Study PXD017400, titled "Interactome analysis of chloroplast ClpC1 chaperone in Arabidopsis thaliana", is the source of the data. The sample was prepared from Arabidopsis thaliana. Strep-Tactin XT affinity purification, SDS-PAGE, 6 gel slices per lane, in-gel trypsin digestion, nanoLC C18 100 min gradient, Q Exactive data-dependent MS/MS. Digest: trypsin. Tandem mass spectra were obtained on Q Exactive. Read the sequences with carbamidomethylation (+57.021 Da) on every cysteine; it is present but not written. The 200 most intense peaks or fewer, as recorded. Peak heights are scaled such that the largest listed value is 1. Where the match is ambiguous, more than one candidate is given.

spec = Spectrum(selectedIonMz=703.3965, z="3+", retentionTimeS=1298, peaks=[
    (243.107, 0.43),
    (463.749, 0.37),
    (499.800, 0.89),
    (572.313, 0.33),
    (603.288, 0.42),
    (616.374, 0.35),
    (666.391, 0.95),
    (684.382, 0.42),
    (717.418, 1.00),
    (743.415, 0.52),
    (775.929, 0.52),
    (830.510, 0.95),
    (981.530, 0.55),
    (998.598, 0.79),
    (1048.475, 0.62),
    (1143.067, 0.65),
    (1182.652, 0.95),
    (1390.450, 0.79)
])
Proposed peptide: NQKLLEEAPSPALTAELRK
Est. probability: 0.90
Competing matches: none
Formula: C92H158N26O30
Monoisotopic mass: 2107.1637 Da
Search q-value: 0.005
Neutral mass: 2107.168 Da
Residues whose order the peaks leave open: N1-Q2, K3-A8, P9-S10, P11-A12, A15-R18
Peak labels: 616.37 -> y5; 717.42 -> y6; 830.51 -> y7; 998.60 -> y9; 499.80 -> y9++; 243.11 -> b2; 463.75 -> b8++; 981.53 -> b18++